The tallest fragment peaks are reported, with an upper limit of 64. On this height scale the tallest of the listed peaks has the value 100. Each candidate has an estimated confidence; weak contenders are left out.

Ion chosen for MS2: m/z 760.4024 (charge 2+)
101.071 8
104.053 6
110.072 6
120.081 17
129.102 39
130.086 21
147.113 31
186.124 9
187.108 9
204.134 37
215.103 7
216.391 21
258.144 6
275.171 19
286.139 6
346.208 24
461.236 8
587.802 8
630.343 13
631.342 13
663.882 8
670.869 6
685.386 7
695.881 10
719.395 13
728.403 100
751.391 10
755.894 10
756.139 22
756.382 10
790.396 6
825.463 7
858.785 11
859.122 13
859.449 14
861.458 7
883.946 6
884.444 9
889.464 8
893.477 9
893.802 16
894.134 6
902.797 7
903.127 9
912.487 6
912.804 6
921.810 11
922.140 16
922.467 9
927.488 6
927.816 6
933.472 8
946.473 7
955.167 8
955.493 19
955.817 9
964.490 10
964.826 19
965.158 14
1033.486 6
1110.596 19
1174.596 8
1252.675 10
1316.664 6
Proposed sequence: EM[Oxidation]RILMVGLDAAGK
Confidence: leaning, 75%
Alternatives: EMRILM[Oxidation]VGLDAAGK (doubtful, 25%)
Neutral mass: 1518.790 Da
Explained peaks under the best match: 104.053 (imm M), 129.102 (y1-H2O), 130.086 (y1-NH3), 147.113 (y1), 186.124 (y2-H2O), 187.108 (y2-NH3), 204.134 (y2), 258.144 (y3-NH3), 275.171 (y3), 286.139 (internal-GLD), 346.208 (y4), 461.236 (y5), 587.802 (b10^2), 631.342 (y7), 663.882 (y13-CH4SO^2), 695.881 (y13^2), 728.403 (parent-CH4SO^2), 751.391 (parent-H2O^2), 790.396 (b6), 825.463 (b7-CH4SO), 861.458 (y9), 889.464 (b7), 1110.596 (b10-CH4SO), 1174.596 (b10), 1252.675 (b12-CH4SO), 1316.664 (b12)

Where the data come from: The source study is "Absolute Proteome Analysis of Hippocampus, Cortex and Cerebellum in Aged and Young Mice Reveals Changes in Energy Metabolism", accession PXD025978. The sample derives from Mus musculus. The peptides result from digestion with trypsin. Data were collected with HCD fragmentation on Q Exactive HF.